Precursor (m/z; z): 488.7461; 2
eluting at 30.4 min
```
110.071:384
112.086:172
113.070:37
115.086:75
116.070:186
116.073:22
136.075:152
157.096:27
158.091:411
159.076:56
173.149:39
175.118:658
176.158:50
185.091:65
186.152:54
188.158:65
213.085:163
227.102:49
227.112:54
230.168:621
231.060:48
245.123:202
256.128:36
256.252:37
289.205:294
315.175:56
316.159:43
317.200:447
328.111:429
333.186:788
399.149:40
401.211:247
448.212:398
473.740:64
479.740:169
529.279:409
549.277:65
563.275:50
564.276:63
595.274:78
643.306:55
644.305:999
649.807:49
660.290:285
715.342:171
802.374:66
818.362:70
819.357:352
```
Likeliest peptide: (tmt)-SPDDASR
Assignment confidence: 98%
Elemental formula: C36[13C]4H66N11[15N]O16 | Precursor error: -4.9 ppm | Share of listed intensity explained: 75% | Cleavages seen: 5 of 6 | Neutral mass: 975.478 Da | Residues the ladder does not order: P2-D3
Interpreted peaks:
y1 +R	175.118
y3 +AS	333.186
y4 +D	448.212
y6 +PD	660.290
b1 +(tmt)-S	317.200
b3 +PD	529.279
b4 +D	644.305
b5 +A	715.342
b6 +S	802.374
y1-NH3	158.091
y2-NH3	245.123
y3-H2O	315.175
y3-NH3	316.159
a1	289.205
precursor-H2O²⁺	479.740
AS internal	159.076
PD-CO internal	185.091
PD internal	213.085
DD internal	231.060
PDD internal	328.111
PDDA internal	399.149
immonium R-NH3	112.086
cleaved tag	230.168

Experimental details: Organisms in this study: Mus musculus and Rattus norvegicus. The proteins had been digested by trypsin. Recorded on Q Exactive HF.